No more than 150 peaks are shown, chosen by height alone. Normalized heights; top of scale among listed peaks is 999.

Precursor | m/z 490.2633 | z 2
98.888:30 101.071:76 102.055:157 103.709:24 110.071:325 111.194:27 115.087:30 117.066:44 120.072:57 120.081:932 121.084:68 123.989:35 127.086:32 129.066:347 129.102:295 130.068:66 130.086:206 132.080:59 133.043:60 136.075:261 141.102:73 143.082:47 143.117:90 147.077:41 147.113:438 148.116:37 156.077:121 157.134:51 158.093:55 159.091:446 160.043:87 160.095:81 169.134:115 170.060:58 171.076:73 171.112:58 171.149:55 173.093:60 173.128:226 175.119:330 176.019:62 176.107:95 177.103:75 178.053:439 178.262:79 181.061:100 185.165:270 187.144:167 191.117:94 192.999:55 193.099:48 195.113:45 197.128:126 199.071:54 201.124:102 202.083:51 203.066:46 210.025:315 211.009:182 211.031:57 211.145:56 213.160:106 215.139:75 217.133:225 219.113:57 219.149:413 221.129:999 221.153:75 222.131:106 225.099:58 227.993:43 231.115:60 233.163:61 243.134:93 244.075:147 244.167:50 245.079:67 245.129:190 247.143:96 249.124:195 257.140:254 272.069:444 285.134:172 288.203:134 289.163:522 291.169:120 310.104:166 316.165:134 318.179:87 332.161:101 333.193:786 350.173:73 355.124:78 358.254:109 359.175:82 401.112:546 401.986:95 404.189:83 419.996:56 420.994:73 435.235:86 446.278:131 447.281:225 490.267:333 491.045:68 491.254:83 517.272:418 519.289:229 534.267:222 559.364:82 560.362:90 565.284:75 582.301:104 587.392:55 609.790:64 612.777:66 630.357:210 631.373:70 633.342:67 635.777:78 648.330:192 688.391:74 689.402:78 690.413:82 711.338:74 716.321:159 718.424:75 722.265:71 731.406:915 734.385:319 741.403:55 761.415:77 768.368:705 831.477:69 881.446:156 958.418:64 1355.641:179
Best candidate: TFTILDNR - very strong
Modifications: none
Formula: C43H70N12O14
Calculated monoisotopic mass: 978.5134 Da
Error: -1.4 ppm
Explained intensity: 25%
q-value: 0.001
From protein: Ribosome biogenesis protein BRX1 homolog (Brix1, Q9DCA5)
Protein's organism: Mus musculus
Neutral mass: 978.512 Da
Termini: one end was not made by the enzyme
Stretches of unproven order: T1-F2
Fragment matches:
imm. F: 120.081
imm. F iso1: 121.084
y1-NH3: 158.093
y1: 175.119
a2: 221.129
a2 iso1: 222.131
b2-H2O: 231.115
b2: 249.124
y2: 289.163
b3-H2O: 332.161
b3: 350.173
y3: 404.189
prec²⁺: 490.267
y4: 517.272
y5: 630.357
y6: 731.406

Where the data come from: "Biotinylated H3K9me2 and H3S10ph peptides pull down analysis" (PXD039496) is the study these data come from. Sampled organism(s): Mus musculus. Mouse spermatogonial stem cells were differentiated in vitro for 48 h by co-culture with testicular somatic cells, and lysates were used for pull-down with biotinylated histone H3 peptides. Unmodified H3, H3K9me2 and H3S10ph peptide baits (three replicates each) were compared to identify modification-specific binding proteins. Enzyme used for proteolysis: trypsin. The instrument was Orbitrap Fusion Lumos. These are deconvoluted peaks, so an ion of higher charge, the precursor included, can appear at its 1+ m/z.